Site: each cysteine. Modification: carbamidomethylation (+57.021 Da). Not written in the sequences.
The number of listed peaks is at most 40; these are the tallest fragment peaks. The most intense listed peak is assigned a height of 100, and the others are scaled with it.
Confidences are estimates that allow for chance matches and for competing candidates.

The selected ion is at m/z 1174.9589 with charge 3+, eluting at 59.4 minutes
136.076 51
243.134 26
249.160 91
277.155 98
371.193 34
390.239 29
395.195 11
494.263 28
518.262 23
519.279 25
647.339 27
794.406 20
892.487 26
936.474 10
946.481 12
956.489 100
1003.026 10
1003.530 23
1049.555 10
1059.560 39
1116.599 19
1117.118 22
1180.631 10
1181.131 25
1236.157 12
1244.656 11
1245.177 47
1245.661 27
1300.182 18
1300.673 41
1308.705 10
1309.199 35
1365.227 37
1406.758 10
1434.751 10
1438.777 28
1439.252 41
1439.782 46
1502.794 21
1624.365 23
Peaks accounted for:
- imm. Y, 136.076
- internal-LE, 243.134
- a2, 249.160
- b2, 277.155
- internal-LEQ, 371.193
- b3, 390.239
- y3, 395.195
- y4, 494.263
- internal-LEQF, 518.262
- b4, 519.279
- b5, 647.339
- b6, 794.406
- y8-CH4SO, 892.487
- y16 2+, 946.481
- y8, 956.489
- y17 2+, 1003.026
- y17 2+ isotope, 1003.530
- y18 2+, 1059.560
- y20 2+, 1180.631
- y20 2+ isotope, 1181.131
- y21-NH3 2+, 1236.157
- y21 2+, 1244.656
- y22-NH3 2+, 1300.182
- y22-NH3 2+ isotope, 1300.673
- y23 2+, 1365.227
- y24-CH4SO 2+, 1406.758
- y12, 1434.751
- y24 2+, 1438.777
- y25 2+, 1502.794
Putative IDs:
1. YILEQFLQQELLINITEHELVPEHVVM[+15.9949]TK 99%
Formula: C161H256N38O48S
Bonds covered: 14 of 28
Source protein: DNA-directed RNA polymerases I, II, and III subunit RPABC1 (POLR2E, P19388)
Position in protein: 125-153
Taxon: Homo sapiens
Residues whose order the peaks leave open: Y1-I2, L7-Q8, E10-L11, N14-E17, H18-V21, P22-V25, M27-K29

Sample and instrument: This one is from Homo sapiens. The peptides come from proteins digested with trypsin. Note that fragmentation was by HCD.